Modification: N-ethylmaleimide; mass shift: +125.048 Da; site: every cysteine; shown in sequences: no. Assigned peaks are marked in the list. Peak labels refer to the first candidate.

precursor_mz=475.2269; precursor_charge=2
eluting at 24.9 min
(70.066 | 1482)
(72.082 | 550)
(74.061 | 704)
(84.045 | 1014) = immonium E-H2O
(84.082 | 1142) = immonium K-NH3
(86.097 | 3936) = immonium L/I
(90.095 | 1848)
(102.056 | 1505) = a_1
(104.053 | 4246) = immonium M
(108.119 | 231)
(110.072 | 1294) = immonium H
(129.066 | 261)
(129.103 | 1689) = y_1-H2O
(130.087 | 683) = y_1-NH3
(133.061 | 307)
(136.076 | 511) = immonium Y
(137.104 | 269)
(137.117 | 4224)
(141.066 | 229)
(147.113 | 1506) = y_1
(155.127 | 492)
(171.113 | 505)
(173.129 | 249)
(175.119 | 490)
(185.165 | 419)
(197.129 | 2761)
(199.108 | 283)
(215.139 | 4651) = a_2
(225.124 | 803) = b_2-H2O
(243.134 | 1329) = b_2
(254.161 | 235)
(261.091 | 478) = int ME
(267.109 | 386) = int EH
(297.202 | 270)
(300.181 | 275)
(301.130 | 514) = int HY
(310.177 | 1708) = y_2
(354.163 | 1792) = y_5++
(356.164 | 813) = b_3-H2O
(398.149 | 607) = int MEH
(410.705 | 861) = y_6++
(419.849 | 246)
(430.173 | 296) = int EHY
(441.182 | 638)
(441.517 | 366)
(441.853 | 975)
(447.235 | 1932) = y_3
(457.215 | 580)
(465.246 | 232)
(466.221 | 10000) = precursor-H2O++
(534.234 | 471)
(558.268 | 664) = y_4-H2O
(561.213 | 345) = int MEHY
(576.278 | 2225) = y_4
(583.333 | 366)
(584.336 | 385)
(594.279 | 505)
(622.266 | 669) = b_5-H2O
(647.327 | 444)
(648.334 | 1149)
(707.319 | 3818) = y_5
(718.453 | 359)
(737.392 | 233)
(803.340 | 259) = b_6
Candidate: ELMEHYK 0.99
Chemical formula: C42H64N10O13S | Calculated mass: 948.4375 Da | Mass error: +1.8 ppm | Neutral mass: 948.439 Da

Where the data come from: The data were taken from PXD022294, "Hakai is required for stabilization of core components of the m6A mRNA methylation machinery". The analysed material came from Drosophila melanogaster. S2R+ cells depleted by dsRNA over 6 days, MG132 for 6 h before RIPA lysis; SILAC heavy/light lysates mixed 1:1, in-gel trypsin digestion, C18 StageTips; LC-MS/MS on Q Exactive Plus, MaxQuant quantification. Experimental condition: strain: S2R+; material: cells; silac mix: Hakai knockdown (heavy) vs lacZ control knockdown (light), forward. Proteolysis: trypsin. Data were collected with HCD fragmentation on Q Exactive Plus.